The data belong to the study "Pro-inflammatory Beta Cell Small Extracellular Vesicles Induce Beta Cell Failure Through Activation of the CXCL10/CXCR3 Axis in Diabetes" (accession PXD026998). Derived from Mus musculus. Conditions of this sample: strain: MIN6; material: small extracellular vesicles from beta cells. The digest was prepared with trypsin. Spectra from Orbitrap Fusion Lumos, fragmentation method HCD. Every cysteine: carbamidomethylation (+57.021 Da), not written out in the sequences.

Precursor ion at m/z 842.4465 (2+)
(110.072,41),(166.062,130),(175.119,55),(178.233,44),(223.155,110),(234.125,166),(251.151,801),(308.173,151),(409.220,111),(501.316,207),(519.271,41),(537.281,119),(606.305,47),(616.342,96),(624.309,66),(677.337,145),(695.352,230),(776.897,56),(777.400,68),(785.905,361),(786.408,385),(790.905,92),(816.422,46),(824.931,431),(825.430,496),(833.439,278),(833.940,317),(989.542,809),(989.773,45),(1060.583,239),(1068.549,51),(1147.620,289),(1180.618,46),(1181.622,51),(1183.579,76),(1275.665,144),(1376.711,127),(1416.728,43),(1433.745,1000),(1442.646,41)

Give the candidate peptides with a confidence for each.
1. LHGTQSAPYIDQVVR	very strong, 99%

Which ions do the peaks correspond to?
y_13 1433.745; y_8 989.542; b_2 251.151; y_14^2 isotope 786.408; y_14^2 785.905; precursor-NH3^2 833.940; y_10 1147.620; precursor-H2O^2 833.439; y_9 1060.583; b_7 695.352; y_4 501.316; b_3 308.173; b_7-H2O 677.337; y_11 1275.665; y_12 1376.711; b_5 537.281; b_4 409.220; a_2 223.155; y_5 616.342; b_11 1183.579; y_14-NH3^2 777.400; b_6 624.309; y_14-H2O^2 776.897; y_1 175.119; b_10 1068.549; b_6-H2O 606.305; y_13-NH3 1416.728; b_5-H2O 519.271; imm H 110.072

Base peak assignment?
The peak at m/z 1433.745 is the ion y_13, which here means the last 13 residues (GTQSAPYIDQVVR), charge 1+.